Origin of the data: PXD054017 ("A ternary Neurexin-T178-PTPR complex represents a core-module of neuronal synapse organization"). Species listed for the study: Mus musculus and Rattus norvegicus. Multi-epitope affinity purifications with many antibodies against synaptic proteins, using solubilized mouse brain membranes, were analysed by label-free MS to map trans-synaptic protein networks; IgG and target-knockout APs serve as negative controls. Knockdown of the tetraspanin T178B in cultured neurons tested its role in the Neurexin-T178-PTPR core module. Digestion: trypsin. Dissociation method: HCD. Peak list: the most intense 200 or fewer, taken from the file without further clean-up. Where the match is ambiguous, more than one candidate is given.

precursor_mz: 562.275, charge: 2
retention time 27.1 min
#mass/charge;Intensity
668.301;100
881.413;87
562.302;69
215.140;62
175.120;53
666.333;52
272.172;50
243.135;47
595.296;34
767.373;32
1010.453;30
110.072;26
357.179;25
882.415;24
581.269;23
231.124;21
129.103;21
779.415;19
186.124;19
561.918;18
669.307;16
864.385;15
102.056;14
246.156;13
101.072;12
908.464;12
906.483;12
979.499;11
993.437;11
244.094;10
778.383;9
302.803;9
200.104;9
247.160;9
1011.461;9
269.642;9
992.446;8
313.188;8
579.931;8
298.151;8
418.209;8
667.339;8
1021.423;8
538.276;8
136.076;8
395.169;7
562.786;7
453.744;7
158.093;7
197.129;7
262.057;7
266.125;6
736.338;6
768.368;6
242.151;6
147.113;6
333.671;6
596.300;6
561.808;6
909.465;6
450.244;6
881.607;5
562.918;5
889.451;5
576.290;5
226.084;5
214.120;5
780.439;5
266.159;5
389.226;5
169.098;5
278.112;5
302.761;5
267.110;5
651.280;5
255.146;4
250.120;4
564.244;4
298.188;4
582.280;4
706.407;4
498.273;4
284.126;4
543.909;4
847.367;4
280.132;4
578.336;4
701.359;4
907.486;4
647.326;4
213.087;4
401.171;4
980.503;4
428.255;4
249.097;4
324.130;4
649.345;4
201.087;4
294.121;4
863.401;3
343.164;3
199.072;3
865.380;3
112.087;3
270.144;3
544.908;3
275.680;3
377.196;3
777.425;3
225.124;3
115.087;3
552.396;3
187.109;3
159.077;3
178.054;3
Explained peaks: y5 (668.301), y7 (881.413), a2 (215.140), y1 (175.120), b2 (243.135), y6 (767.373), y8 (1010.453), b3 (357.179), y7 13C (882.415), y4 (581.269), int. NV-CO (186.124), y5 13C (669.307), y7-NH3 (864.385), imm(E) (102.056), imm(Q) (101.072), y8-NH3 (993.437), int. EN (244.094), y8 13C (1011.461), y8-H2O (992.446), y3 (418.209), imm(Y) (136.076), y1-NH3 (158.093), int. EN-H2O (226.084), int. NV (214.120), int. VS-H2O (169.098), y5-NH3 (651.280), y4-NH3 (564.244), y7-H2O (863.401), int. ENV (343.164), imm(R-NH3) (112.087), b2-H2O (225.124), int. VS (187.109)
Likeliest peptide: IENVSYQDR
Est. probability: 99%
Molecular formula: C47H74N14O18 | Share of listed intensity explained: 48% | Backbone bonds with an ion: 7 of 8 | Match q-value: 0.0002
Probably mixed in: KHQALQAEIAGHEPR, 3+, precursor 562.30. Ions: y2 (272.172), y4 (538.276), y5 (595.296), y6 (666.333), b6 (706.407), y7 (779.415), b8 (906.483), y8 (908.464), y9 (979.499)